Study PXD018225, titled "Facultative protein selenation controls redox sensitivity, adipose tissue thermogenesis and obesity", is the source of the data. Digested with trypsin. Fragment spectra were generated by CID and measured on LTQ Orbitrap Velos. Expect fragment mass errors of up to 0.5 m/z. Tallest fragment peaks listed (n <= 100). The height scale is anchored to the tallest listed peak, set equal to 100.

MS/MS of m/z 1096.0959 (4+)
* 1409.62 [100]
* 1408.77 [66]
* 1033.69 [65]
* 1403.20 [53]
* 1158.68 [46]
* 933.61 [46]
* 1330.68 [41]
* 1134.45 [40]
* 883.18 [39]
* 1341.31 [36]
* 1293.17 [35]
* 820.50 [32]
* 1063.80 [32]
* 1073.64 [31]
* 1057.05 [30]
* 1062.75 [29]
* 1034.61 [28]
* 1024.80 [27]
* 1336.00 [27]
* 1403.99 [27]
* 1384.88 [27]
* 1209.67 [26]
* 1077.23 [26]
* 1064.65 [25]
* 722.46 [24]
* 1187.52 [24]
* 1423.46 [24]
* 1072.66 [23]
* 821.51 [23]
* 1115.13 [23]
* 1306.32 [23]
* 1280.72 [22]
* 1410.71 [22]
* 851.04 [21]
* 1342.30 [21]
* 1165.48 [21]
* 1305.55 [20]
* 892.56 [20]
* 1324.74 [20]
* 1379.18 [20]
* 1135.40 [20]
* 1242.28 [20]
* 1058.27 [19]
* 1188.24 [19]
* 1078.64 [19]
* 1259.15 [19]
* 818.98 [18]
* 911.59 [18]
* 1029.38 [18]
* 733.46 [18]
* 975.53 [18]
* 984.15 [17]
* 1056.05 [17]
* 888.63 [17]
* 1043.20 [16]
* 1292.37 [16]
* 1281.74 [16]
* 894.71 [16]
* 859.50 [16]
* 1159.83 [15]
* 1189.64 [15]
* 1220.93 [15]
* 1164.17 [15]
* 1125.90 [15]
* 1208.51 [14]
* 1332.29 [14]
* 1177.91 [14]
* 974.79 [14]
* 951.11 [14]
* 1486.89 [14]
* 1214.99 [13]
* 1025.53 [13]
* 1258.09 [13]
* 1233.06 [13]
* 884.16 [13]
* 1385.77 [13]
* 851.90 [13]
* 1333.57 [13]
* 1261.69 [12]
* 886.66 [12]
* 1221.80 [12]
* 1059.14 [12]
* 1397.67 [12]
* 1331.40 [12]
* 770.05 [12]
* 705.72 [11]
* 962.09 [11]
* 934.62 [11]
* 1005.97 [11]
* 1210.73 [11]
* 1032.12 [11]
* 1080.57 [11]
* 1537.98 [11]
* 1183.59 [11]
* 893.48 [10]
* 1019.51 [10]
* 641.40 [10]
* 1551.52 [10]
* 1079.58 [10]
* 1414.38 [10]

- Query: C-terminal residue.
  Residue: lysine (K).

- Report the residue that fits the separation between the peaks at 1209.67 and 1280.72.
  Spacing 71.05 -> alanine (A), residue mass 71.04.

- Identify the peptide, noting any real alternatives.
  1. [TMT6plex]-YLSEVASGENK[TMT6plex]QTTVSNSQQAYQEAFEISK[TMT6plex]K[TMT6plex]: 99%

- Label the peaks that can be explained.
  722.46 [b4]; 733.46 [y2]; 820.50 [y3]; 883.18 [b12^2]; 892.56 [b6]; 893.48 [b6 iso1]; 933.61 [y4]; 934.62 [y4 iso1]; 984.15 [b14^2]; 1033.69 [b15^2]; 1062.75 [y5]; 1077.23 [b16^2]; 1115.13 [y15^2]; 1134.45 [b17^2]; 1158.68 [y16^2]; 1165.48 [b9]; 1177.91 [b18^2]; 1209.67 [y6]; 1210.73 [y6 iso1]; 1280.72 [y7]; 1281.74 [y7 iso1]; 1305.55 [b20^2]; 1330.68 [y30^3]; 1341.31 [b21^2]; 1409.62 [y8]; 1410.71 [y8 iso1]; 1486.89 [b23^2]; 1537.98 [y9]

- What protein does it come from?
  14-3-3 protein beta/alpha (Ywhab, Q9CQV8), residues 130 to 160.

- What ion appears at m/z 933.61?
  The signal at m/z 933.61 is annotated y4: the last 4 residues (ISKK), charge 1+.

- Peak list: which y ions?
  y2, y3, y4, y5, y6, y7, y8, y9, y15, y16 and y30.

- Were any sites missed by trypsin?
  2, C-terminal to K11 and K30.